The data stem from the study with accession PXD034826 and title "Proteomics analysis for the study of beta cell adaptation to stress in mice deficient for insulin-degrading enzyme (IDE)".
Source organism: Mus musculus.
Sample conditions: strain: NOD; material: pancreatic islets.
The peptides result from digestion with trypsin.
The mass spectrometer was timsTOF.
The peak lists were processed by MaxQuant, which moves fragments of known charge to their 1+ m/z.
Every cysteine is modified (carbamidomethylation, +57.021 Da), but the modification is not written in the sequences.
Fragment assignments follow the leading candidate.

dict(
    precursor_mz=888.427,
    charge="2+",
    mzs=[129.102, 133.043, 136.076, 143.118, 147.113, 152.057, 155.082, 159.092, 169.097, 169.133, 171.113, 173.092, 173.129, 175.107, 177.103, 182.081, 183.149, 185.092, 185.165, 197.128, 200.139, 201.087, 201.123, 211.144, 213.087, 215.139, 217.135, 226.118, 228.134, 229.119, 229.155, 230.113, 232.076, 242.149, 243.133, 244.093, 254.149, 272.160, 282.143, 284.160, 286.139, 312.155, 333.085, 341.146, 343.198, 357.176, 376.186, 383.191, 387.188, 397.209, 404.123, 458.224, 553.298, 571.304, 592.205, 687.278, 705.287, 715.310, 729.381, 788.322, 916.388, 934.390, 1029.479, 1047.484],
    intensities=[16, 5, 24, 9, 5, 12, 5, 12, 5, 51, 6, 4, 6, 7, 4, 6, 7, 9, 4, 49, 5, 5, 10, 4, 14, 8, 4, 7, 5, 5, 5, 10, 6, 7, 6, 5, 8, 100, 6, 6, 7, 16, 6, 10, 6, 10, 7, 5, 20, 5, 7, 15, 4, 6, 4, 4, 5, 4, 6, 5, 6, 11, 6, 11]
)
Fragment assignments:
m/z 133.043: C(cam) immonium
m/z 175.107: y(2)+
m/z 230.113: int(TAG)
m/z 232.076: b(2)+
m/z 242.149: int(AGL)
m/z 254.149: y(3)-H2O+
m/z 272.160: y(3)+
m/z 286.139: int(GLD)
m/z 312.155: int(DPV)
m/z 333.085: int(CGD)
m/z 343.198: int(LTQ)
m/z 357.176: int(AGLD)
m/z 383.191: int(GLDP)
m/z 387.188: y(4)+
m/z 404.123: b(4)+
m/z 592.205: b(6)+
m/z 687.278: b(7)-H2O+
m/z 705.287: b(7)+
m/z 729.381: y(8)+
m/z 788.322: b(8)-H2O+
m/z 916.388: b(9)-H2O+
m/z 934.390: b(9)+
m/z 1029.479: b(10)-H2O+
m/z 1047.484: b(10)+
What it could be:
* ACGDSTLTQITAGLDPVG: very strong, 99%
Modifications: only the fixed ones
Formula: C73H122N20O29S
Explained intensity: 42%
Bond coverage: 9 of 17
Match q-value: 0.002
Protein: Guanine nucleotide-binding protein G(I)/G(S)/G(T) subunit beta-2 (Gnb2, P62880)
Position in protein: 24-41
Taxon: Mus musculus
Measured neutral mass: 1774.839 Da
Specificity: one end was not made by the enzyme
Residues the ladder does not order: A1-C2, G3-D4, S5-T6, T8-Q9, T11-L14, V17-G18